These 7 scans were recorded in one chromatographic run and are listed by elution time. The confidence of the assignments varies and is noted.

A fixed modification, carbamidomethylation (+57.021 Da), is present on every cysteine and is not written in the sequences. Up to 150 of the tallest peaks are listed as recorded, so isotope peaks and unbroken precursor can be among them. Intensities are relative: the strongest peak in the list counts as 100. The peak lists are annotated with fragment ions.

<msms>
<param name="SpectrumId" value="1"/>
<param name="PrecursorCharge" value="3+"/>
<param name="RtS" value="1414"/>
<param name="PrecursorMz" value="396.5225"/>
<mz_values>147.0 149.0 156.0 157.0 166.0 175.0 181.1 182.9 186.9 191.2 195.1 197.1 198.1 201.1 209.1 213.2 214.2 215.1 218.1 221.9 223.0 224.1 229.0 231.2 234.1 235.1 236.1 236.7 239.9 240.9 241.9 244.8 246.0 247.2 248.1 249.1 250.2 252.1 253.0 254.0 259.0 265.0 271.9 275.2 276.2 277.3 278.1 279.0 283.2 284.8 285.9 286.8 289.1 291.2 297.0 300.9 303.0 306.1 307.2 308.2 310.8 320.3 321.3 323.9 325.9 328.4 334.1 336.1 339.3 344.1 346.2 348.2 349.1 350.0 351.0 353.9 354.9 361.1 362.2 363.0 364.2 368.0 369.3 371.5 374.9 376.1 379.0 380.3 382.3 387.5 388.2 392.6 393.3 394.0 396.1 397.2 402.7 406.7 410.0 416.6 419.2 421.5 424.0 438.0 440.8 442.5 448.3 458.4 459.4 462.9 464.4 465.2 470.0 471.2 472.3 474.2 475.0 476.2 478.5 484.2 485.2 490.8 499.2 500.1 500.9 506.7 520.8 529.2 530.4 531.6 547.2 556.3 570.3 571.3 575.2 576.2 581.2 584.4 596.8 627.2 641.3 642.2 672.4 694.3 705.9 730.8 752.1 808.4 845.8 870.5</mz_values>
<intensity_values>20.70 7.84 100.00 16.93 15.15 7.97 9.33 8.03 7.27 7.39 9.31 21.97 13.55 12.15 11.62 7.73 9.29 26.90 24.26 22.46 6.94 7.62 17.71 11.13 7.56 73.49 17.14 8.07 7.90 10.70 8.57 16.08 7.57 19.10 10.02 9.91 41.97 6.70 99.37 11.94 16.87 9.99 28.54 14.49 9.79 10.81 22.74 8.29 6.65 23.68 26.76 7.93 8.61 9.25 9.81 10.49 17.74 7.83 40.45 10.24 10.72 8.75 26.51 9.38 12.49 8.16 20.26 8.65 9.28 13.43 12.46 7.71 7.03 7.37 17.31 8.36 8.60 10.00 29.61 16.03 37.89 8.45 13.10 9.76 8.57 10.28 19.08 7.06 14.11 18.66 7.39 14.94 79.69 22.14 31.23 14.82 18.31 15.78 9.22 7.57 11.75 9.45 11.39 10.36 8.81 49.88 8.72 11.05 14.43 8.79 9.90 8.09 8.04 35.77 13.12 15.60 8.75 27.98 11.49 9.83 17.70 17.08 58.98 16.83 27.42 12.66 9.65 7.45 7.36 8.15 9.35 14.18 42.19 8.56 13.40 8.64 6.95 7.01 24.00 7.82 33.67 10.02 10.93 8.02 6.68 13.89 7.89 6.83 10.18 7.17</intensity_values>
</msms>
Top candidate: none found
Observed mass: 1186.546 Da

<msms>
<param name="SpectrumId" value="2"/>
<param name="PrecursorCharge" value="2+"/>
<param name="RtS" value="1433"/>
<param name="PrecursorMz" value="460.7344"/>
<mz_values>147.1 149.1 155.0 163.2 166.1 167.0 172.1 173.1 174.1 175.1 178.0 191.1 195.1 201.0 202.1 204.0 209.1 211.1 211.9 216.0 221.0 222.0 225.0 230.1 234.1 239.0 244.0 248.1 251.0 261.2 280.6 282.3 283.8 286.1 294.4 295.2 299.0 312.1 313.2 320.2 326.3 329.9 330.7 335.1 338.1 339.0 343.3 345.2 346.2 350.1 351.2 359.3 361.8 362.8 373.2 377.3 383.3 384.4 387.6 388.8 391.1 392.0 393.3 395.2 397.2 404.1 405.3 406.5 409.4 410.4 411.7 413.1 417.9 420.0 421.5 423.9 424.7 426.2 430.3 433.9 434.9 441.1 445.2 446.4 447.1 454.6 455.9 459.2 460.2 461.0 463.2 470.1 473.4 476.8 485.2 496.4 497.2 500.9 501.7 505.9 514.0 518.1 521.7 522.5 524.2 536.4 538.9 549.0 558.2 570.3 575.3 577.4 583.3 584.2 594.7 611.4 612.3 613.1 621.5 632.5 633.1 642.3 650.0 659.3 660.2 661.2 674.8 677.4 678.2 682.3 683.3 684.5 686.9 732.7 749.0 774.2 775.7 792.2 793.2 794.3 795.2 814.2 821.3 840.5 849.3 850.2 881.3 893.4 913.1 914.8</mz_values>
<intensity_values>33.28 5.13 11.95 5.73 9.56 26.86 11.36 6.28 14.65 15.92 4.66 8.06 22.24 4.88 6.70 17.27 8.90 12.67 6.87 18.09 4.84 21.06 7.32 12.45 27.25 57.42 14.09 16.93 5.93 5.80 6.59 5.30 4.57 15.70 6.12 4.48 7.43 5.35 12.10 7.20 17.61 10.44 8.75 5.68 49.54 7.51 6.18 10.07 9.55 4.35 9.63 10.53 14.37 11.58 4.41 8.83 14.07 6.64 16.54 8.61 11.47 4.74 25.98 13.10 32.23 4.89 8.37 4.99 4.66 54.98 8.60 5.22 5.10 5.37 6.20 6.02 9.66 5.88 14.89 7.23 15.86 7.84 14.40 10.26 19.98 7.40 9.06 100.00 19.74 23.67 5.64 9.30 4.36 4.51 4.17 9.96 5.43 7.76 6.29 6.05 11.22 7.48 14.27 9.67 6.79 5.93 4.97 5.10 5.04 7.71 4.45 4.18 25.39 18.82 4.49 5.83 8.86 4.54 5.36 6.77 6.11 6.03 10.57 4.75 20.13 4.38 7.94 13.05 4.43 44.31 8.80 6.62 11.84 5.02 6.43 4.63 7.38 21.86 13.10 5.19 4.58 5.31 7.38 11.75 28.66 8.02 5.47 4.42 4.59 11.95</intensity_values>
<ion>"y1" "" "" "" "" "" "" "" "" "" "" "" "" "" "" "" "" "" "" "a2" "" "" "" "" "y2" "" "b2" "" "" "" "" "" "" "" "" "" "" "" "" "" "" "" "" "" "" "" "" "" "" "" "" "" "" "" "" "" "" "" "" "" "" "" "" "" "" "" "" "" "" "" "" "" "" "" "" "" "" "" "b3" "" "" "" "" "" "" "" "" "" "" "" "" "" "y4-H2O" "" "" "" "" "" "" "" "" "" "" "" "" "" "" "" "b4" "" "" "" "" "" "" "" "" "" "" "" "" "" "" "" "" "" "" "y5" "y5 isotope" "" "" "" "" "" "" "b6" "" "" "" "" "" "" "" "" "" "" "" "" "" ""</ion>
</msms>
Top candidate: RSWQESK, speculative, 30%
Observed mass: 919.454 Da

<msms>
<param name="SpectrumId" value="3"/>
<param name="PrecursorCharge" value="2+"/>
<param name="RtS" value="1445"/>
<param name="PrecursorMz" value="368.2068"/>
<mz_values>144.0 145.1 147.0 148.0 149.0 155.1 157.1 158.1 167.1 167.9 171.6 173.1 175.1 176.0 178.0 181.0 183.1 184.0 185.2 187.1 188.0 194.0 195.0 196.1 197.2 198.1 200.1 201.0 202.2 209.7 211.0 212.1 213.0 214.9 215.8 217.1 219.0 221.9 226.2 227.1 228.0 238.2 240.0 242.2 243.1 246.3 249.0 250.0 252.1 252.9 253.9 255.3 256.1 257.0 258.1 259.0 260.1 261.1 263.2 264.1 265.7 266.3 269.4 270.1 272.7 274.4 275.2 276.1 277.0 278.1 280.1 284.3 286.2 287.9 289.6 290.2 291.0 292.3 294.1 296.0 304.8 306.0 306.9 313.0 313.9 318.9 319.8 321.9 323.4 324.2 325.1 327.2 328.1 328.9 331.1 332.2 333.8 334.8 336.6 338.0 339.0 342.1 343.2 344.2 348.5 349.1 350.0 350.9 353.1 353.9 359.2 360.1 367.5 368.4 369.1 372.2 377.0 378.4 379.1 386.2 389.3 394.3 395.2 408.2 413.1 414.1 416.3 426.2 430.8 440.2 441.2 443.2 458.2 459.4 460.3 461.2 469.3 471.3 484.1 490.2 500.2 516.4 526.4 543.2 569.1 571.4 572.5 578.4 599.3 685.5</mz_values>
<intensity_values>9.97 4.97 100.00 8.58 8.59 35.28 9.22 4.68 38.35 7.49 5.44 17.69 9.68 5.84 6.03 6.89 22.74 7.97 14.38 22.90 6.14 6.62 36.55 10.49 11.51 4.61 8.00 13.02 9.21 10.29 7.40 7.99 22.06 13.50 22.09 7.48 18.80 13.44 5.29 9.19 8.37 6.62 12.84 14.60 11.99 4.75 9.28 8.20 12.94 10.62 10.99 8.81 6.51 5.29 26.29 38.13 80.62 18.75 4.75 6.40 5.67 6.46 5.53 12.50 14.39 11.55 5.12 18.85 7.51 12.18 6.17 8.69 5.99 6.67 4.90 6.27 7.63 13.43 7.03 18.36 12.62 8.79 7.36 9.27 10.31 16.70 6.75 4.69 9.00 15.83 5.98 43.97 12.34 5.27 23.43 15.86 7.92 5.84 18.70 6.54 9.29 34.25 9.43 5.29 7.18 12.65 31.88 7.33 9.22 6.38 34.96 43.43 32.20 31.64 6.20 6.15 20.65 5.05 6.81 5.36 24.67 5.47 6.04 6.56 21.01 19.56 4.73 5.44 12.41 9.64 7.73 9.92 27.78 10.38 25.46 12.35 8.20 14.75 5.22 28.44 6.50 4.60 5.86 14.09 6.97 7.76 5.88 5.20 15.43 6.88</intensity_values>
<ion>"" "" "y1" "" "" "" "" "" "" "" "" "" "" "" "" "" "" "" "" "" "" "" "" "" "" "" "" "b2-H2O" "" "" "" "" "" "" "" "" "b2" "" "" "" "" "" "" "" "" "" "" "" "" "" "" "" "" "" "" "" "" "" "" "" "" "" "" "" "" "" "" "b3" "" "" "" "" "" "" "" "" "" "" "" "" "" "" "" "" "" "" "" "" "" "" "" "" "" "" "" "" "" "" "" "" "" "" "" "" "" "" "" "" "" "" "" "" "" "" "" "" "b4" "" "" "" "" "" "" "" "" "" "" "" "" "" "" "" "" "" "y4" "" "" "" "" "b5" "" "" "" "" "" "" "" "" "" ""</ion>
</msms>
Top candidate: MSGTIVK, tentative, 45%; alternatively SSMVALK, speculative, 25%
Observed mass: 734.399 Da

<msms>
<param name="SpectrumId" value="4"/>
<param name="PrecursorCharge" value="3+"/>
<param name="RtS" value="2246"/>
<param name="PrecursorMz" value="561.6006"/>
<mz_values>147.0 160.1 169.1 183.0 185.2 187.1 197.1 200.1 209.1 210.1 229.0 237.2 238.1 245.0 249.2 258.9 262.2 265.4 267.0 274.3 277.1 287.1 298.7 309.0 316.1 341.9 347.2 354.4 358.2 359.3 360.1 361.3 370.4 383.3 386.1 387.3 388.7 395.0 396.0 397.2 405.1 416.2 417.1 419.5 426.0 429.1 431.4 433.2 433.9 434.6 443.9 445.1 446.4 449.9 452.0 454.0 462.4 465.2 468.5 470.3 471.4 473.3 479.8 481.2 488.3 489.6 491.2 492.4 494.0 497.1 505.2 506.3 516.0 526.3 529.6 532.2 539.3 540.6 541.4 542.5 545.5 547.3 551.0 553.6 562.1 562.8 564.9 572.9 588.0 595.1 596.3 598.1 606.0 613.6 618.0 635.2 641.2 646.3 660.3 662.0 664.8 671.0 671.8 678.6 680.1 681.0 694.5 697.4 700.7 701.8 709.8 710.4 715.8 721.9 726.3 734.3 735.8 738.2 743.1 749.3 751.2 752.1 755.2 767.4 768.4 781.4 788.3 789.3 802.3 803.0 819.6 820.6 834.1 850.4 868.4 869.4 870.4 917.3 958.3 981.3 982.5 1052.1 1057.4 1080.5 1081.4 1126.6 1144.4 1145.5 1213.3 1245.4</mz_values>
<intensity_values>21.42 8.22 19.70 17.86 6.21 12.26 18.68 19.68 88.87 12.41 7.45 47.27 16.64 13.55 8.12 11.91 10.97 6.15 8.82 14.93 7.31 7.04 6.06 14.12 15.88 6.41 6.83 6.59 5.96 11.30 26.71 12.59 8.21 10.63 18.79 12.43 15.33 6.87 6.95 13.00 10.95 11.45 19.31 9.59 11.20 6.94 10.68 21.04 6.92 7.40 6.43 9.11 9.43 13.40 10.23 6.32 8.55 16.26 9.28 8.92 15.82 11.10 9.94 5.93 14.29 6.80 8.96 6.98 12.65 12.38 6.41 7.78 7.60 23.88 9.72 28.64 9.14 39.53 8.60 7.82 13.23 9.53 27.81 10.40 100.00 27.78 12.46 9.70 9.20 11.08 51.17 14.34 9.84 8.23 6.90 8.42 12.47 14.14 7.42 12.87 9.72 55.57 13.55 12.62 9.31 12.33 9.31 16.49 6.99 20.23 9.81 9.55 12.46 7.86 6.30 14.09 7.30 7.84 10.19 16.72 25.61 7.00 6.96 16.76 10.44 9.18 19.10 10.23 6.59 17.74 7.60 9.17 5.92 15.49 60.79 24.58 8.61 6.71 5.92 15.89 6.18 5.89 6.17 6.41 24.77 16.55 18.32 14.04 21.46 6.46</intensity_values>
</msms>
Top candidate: no confident match
Observed mass: 1681.780 Da

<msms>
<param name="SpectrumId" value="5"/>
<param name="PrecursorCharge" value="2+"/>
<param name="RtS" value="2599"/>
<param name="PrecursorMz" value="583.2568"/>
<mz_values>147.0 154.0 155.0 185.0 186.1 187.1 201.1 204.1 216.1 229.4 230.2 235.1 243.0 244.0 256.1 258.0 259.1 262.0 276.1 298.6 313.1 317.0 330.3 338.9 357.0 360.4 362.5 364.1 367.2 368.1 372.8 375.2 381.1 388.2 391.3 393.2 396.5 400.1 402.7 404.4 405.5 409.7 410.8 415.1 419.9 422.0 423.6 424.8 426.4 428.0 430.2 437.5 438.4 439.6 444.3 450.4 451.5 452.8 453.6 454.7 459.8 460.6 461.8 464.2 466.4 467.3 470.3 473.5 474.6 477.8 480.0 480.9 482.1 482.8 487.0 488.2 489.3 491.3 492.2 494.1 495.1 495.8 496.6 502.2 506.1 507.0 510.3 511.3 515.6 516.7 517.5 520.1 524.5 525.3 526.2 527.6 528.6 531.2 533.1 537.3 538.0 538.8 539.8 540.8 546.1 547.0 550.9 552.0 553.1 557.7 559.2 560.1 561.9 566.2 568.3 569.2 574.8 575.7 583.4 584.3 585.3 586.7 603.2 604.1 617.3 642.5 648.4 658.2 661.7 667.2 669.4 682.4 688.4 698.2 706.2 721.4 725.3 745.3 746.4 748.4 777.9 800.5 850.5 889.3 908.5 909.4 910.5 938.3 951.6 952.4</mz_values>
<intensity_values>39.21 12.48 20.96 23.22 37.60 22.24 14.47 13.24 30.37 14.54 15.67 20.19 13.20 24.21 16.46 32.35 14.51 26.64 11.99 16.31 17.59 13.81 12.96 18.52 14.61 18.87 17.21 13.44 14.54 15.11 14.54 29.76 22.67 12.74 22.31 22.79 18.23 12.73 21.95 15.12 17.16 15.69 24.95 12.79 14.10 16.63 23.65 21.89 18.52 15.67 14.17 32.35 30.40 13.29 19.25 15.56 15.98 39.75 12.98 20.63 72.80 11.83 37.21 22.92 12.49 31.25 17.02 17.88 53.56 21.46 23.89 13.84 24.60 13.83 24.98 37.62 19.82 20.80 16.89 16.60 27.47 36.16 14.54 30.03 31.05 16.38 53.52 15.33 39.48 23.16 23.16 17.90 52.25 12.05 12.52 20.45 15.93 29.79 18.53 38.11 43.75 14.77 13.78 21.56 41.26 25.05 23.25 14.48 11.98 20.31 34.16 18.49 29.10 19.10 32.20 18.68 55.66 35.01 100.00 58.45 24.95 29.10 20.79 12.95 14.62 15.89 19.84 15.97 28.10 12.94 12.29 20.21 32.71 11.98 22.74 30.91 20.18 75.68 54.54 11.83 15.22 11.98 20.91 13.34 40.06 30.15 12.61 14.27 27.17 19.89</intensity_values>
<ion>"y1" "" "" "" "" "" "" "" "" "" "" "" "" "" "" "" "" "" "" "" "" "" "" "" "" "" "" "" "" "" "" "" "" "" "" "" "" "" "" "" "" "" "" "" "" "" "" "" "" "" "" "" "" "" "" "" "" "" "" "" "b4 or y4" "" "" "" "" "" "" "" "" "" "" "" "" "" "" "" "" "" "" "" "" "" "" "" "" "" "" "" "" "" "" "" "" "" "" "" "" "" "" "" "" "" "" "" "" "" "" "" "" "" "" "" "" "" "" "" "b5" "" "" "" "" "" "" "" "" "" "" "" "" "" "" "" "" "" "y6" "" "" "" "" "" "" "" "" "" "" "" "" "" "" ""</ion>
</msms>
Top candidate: TNEDDMLAEK, tentative, 40%
Observed mass: 1164.499 Da

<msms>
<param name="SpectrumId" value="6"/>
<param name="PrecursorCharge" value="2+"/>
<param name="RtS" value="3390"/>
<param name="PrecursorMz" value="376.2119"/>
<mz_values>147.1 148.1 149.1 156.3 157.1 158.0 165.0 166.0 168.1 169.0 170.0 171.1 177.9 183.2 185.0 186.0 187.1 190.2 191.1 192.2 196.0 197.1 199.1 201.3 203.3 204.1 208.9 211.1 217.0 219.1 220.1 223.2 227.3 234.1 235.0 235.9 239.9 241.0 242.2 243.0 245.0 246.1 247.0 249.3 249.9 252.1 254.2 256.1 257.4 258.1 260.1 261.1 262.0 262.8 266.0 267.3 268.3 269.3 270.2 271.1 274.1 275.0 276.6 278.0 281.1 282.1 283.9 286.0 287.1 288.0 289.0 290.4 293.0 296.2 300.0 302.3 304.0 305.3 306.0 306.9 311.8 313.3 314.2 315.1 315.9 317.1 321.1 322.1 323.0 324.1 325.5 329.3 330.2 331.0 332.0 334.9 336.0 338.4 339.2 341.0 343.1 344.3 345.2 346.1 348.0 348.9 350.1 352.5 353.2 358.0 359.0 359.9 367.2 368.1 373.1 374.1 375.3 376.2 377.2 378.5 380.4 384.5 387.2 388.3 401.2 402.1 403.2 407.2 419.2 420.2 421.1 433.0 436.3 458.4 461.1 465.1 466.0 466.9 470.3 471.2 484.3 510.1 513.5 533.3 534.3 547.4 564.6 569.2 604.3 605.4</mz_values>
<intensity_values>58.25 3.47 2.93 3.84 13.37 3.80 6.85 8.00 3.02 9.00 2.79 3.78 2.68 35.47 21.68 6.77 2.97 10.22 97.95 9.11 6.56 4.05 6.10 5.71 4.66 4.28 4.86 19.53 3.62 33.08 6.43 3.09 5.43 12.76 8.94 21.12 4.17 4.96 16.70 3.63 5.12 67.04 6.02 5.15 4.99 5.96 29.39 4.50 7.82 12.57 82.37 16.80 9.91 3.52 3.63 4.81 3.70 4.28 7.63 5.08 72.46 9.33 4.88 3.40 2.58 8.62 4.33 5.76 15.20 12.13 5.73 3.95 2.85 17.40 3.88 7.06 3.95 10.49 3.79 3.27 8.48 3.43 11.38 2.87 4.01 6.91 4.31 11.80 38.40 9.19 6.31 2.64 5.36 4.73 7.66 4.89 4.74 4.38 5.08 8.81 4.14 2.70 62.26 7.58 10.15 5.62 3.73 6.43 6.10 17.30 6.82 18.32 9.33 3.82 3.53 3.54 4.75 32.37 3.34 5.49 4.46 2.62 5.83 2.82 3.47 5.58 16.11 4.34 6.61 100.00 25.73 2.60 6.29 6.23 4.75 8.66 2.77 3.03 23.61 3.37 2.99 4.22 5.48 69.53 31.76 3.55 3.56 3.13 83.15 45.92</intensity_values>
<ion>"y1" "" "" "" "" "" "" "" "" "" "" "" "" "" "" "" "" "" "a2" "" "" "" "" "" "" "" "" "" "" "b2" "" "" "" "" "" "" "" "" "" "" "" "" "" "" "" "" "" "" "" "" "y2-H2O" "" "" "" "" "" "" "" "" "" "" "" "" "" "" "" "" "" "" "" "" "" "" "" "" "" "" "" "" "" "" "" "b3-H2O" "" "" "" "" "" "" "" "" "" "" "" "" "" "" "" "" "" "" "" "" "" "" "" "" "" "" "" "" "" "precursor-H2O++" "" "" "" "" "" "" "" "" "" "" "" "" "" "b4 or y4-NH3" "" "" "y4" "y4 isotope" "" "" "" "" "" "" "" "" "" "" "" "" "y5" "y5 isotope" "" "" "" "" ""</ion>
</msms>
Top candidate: AFIAAMK, tentative, 45%
Observed mass: 750.409 Da

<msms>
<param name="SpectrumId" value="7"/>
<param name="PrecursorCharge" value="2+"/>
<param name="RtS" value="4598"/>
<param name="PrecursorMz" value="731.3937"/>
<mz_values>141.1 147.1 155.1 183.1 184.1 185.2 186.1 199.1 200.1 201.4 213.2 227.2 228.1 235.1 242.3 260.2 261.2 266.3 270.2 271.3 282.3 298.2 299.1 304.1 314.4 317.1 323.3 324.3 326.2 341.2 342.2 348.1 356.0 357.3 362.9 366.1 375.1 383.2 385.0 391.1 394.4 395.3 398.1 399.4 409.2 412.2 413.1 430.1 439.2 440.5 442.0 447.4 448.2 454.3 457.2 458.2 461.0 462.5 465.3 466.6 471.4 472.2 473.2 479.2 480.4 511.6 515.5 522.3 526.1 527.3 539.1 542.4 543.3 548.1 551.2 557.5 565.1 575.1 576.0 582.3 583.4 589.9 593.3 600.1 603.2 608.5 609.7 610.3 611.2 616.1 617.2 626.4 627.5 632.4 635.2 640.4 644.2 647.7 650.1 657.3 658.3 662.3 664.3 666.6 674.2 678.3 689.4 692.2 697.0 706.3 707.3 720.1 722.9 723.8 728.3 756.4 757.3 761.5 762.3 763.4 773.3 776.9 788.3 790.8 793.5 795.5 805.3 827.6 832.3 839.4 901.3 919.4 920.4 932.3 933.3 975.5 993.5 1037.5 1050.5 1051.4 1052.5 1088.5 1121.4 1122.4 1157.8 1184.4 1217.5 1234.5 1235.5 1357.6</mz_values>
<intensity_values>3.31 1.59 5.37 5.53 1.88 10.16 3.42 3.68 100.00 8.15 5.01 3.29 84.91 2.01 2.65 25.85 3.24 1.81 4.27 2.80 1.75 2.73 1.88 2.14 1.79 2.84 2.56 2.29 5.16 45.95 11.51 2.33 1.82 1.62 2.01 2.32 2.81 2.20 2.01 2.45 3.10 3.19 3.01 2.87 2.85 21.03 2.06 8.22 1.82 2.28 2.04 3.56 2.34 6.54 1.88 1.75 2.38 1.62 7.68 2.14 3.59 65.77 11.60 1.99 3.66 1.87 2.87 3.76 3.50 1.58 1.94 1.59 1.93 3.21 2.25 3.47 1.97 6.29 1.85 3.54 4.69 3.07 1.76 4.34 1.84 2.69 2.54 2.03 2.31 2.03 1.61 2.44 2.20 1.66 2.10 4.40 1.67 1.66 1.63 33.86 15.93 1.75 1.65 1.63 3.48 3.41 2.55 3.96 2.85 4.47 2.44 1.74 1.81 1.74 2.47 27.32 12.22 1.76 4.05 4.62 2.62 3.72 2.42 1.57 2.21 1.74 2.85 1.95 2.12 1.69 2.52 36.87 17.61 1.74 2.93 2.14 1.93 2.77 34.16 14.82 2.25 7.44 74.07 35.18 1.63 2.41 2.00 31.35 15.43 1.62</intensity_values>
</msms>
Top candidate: no confident match
Observed mass: 1460.773 Da

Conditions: Cleaved with trypsin. Acquired on Orbitrap Fusion with HCD. Fragments were measured at unit resolution, so match them within 0.5 m/z.